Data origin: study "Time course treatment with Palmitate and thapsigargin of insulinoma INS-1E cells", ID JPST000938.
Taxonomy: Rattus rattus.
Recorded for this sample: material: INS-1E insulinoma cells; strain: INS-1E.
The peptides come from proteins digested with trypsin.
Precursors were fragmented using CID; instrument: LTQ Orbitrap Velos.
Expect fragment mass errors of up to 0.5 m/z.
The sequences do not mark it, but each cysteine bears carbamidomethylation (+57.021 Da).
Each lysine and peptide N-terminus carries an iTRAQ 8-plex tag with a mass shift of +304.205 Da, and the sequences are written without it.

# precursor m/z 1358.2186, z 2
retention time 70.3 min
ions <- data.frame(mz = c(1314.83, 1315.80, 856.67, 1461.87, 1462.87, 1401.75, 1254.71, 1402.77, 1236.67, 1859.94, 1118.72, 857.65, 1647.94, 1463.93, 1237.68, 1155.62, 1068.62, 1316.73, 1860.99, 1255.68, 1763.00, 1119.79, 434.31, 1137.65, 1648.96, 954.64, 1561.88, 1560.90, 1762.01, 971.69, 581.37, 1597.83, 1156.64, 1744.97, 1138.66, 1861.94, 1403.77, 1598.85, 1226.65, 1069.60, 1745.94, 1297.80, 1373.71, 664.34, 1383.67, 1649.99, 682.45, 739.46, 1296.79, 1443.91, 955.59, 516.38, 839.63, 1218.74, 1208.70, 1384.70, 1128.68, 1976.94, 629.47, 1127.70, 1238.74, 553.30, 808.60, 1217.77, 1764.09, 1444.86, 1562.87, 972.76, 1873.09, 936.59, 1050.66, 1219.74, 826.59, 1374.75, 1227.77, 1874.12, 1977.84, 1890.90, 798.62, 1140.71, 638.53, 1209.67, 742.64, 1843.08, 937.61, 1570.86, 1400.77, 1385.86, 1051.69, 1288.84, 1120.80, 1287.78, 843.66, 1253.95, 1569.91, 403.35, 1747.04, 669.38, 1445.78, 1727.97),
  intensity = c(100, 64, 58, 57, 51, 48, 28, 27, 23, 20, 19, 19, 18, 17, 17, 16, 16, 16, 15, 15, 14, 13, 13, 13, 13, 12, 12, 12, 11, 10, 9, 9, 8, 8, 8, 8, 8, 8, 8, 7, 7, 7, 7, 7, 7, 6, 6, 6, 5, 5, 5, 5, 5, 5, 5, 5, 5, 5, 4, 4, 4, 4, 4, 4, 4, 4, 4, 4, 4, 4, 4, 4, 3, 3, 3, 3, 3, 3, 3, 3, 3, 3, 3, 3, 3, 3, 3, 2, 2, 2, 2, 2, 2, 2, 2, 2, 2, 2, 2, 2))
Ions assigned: 403.35 = y3 +LDR | 516.38 = y4 +L | 629.47 = y5 +L | 742.64 = y6 +L | 856.67 = y7 +N | 971.69 = y8 +D | 1118.72 = y9 +F | 1217.77 = y10 +V | 1314.83 = y11 +P | 1461.87 = y12 +F | 1560.90 = y13 +V | 1647.94 = y14 +S | 1762.01 = y15 +N | 434.31 = b1 +E | 581.37 = b2 +F | 682.45 = b3 +T | 739.46 = b4 +G | 826.59 = b5 +S | 954.64 = b6 +Q | 1068.62 = b7 +N | 1155.62 = b8 +S | 1254.71 = b9 +V | 1401.75 = b10 +F | 1597.83 = b12 +PV | 1744.97 = b13 +F | 1859.94 = b14 +D | 839.63 = y7-NH3 | 1296.79 = y11-H2O | 1297.80 = y11-NH3 | 1443.91 = y12-H2O | 1873.09 = y16-NH3 | 664.34 = b3-H2O | 808.60 = b5-H2O | 1050.66 = b7-H2O | 1137.65 = b8-H2O | 1236.67 = b9-H2O | 1383.67 = b10-H2O | 1727.97 = b13-NH3 | 1843.08 = b14-NH3 | 553.30 = a2 | 798.62 = a5 | 1127.70 = a8 | 1226.65 = a9 | 1373.71 = a10 | 1569.91 = a12 | 857.65 = y7 isotope | 955.59 = b6 isotope | 972.76 = y8 isotope | 1069.60 = b7 isotope | 1119.79 = y9 isotope | 1156.64 = b8 isotope | 1255.68 = b9 isotope | 1315.80 = y11 isotope | 1402.77 = b10 isotope | 1462.87 = y12 isotope | 1561.88 = y13 isotope | 1598.85 = b12 isotope | 1648.96 = y14 isotope | 1745.94 = b13 isotope | 1763.00 = y15 isotope | 1860.99 = b14 isotope | 1874.12 = y16-NH3 isotope
Proposed sequence: EFTGSQNSVFPVFDNLLLLDR - very high, 99%
Elemental formula: C117[13C]7H191N30[15N]O37; Calculated monoisotopic mass: 2714.4222 Da; Explained intensity: 83%; Bond coverage: 18 of 20; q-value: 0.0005; Protein match: Vacuolar protein sorting-associated protein 33A (Vps33a, Q63615); Measured neutral mass: 2714.423 Da